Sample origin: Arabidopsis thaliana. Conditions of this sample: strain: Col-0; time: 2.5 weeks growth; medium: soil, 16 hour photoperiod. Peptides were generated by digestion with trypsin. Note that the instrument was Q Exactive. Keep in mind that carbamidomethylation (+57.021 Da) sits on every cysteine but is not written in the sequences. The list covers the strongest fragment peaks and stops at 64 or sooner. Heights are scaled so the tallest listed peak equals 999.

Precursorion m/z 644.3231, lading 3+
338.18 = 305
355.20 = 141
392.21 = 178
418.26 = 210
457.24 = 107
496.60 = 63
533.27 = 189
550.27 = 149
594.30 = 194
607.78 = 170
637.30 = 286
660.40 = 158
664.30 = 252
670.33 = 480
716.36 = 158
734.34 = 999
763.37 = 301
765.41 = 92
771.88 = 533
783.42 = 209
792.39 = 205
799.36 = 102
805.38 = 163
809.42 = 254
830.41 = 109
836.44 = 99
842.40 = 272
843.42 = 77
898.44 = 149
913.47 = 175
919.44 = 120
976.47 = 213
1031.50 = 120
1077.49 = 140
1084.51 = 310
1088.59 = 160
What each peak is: y2 at 338.18; y4 at 550.27; y5 at 637.30; b7 at 670.33; y6 at 734.34; y15-NH3(2+) at 763.37; b8-H2O at 765.41; y15(2+) at 771.88; b8 at 783.42; y7 at 805.38; b9-H2O at 836.44; y8 at 919.44; y10 at 1077.49
Proposed sequence: TVSTPPSIATGNAPSPDYR, near certain
Calculated monoisotopic mass: 1929.9432 Da; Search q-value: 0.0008; Observed mass: 1929.947 Da; Residues whose order the peaks leave open: T1-T4, P5-S7, T10-G11, P16-D17, Y18-R19